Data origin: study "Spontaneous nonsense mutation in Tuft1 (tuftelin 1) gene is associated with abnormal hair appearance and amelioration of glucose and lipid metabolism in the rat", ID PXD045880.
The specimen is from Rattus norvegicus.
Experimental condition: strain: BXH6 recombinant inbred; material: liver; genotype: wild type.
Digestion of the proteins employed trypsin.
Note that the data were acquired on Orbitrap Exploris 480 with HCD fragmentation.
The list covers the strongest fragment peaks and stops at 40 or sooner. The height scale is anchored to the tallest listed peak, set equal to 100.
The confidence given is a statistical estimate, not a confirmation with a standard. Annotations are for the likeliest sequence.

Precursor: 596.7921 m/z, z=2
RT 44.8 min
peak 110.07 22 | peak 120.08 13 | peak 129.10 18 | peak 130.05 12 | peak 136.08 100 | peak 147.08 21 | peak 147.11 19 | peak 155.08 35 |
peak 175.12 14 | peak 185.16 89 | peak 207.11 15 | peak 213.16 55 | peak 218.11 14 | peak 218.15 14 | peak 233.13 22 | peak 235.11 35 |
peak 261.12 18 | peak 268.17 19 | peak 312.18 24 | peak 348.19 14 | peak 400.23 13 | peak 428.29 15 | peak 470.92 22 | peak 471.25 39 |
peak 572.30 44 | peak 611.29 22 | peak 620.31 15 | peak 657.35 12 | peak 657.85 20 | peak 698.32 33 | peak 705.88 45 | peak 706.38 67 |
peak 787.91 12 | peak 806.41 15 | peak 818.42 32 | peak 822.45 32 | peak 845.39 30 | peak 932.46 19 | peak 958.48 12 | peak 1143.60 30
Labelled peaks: {"immonium H": 110.07, "immonium F": 120.08, "immonium Y": 136.08, "y1": 175.12, "a2": 207.11, "b2": 235.11, "y2": 312.18, "b3": 348.19, "y5": 611.29, "y6": 698.32, "y7": 845.39, "y8": 958.48}
Proposed sequence: YALFSPSDHR
Match confidence: very high, 99%
Modifications: none | Elemental formula: C54H77N15O16 | Calculated monoisotopic mass: 1191.5673 Da | Intensity explained: 30% | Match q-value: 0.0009 | Neutral mass: 1191.570 Da